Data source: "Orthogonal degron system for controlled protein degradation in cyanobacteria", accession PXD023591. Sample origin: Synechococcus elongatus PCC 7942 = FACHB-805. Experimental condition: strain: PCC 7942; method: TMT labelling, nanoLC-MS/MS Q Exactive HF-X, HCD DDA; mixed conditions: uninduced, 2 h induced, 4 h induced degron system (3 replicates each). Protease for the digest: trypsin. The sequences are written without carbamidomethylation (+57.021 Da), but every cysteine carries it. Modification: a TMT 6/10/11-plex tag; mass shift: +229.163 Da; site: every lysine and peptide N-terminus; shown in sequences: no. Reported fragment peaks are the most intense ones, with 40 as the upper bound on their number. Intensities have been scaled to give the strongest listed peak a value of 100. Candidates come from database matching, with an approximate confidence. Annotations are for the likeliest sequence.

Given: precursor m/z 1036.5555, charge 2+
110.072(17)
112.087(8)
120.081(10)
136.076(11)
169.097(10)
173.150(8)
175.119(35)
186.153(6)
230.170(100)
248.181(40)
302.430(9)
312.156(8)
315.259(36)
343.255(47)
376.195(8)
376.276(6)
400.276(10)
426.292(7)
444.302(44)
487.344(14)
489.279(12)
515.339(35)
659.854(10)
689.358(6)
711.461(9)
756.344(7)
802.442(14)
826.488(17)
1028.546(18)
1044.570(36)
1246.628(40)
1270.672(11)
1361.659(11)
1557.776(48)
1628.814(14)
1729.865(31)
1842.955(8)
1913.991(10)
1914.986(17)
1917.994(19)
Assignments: y1+ at 175.12; y3+ at 376.20; y4+ at 489.28; y6+ at 689.36; y7+ at 802.44; y9+ at 1044.57; y11+ at 1246.63; y12+ at 1361.66; y14+ at 1557.78; y15+ at 1628.81; y16+ at 1729.87; b1+ at 343.26; b2+ at 444.30; b3+ at 515.34; b5+ at 711.46; b6+ at 826.49; b8+ at 1028.55; b10+ at 1270.67; b2-H2O+ at 426.29; a1+ at 315.26; a3+ at 487.34; int. AP at 169.10; int. PVD at 312.16; Imm-R-NH3 at 112.09; tag ion at 230.17
Putative peptide: ITAPVDSDLEIAEISNR
Match probability: 99%
PTMs: only the fixed ones; Theoretical neutral mass: 2071.1000 Da; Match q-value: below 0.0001; Taxon: Synechococcus elongatus